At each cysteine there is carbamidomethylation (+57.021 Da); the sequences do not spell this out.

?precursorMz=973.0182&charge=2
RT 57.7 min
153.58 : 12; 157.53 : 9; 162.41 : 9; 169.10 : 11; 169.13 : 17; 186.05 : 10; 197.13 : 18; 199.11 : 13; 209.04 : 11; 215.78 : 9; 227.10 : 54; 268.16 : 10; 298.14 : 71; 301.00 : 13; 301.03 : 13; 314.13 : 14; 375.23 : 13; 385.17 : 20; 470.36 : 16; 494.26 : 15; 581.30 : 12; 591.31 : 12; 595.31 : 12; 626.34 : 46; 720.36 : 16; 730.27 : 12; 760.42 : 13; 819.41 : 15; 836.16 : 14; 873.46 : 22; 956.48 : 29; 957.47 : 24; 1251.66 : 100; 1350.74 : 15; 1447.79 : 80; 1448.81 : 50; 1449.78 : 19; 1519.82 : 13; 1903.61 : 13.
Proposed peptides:
* ISPEAPVPVVHVESESLR, 90%
Mods: none | Theoretical neutral mass: 1944.0316 Da | Error: -5.0 ppm | Share of listed intensity explained: 53% | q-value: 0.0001 | Taxon: Nitrospira moscoviensis
Fragment matches: 268.16 (internal APV) | 298.14 (internal PEA) | 314.13 (internal SPE) | 375.23 (y(3)) | 385.17 (internal SPEA) | 494.26 (internal PEAPV) | 591.31 (y(5)) | 595.31 (b(6)) | 626.34 (y(11)++) | 720.36 (y(6)) | 819.41 (y(7)) | 956.48 (y(8)) | 1251.66 (y(11)) | 1350.74 (y(12)) | 1447.79 (y(13))

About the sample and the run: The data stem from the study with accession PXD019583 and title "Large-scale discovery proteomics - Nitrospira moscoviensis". The sample material stems from Nitrospira moscoviensis. Sample conditions: run type: fraction series; strain: M-1; genome: NZ_CP011801.1; material: cells; medium: NOB mineral salts medium with nitrite; setting: membrane bioreactor, steady state; extract: soluble protein fraction, high pH reversed-phase fractionated; fraction: high pH fraction 4. Proteins were digested with trypsin. MS instrument: Q Exactive.